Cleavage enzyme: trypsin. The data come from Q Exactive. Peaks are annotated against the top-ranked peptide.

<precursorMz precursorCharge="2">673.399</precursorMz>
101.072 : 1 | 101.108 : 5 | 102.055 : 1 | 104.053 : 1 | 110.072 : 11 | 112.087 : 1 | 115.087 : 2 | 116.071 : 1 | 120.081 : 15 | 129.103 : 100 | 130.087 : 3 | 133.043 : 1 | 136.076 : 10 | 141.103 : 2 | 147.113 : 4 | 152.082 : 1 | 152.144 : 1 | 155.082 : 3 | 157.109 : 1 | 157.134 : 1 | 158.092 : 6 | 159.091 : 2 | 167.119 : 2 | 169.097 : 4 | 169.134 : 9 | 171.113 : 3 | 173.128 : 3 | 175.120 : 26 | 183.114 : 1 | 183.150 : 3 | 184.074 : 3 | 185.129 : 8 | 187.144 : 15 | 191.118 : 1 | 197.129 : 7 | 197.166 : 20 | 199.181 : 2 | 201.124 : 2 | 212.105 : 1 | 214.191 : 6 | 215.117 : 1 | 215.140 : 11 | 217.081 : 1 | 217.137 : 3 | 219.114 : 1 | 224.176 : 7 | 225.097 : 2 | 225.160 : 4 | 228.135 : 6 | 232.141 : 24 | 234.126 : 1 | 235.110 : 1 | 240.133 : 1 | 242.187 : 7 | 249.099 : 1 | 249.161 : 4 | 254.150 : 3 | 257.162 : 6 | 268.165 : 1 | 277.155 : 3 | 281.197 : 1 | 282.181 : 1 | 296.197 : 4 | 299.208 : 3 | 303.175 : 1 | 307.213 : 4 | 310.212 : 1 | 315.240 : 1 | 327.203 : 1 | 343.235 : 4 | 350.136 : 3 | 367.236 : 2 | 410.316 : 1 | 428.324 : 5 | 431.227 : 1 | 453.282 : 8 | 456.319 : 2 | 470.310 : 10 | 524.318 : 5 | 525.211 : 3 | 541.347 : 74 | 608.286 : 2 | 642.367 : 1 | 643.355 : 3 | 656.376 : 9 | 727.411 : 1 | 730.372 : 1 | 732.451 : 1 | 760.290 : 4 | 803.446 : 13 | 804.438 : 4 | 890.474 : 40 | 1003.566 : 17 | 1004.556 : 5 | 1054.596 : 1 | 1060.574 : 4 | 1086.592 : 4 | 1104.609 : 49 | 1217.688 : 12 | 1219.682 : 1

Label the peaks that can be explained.
175.120 y1 +R
470.310 y4 +PVV
541.347 y5 +A
656.376 y6 +D
803.446 y7 +F
890.474 y8 +S
1003.566 y9 +L
1104.609 y10 +T
1217.688 y11 +I
242.187 b2 +KI
343.235 b3 +T
456.319 b4 +L
157.109 y1-H2O
158.092 y1-NH3
257.162 y2-NH3
453.282 y4-NH3
524.318 y5-NH3
1086.592 y10-H2O
224.176 b2-H2O
225.160 b2-NH3
1054.596 b10-H2O
101.108 a1
214.191 a2
315.240 a3
428.324 a4
141.103 int AP-CO
169.097 int AP
169.134 int PV-CO
173.128 int LS-CO
183.114 int LS-H2O
187.144 int IT-CO
197.129 int PV
201.124 int LS
215.140 int IT
235.110 int SF
268.165 int APV
296.197 int PVV
350.136 int SFD
367.236 int APVV
112.087 imm R-NH3
120.081 imm F

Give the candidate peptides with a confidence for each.
KITLSFDAPVVR
How sure: firm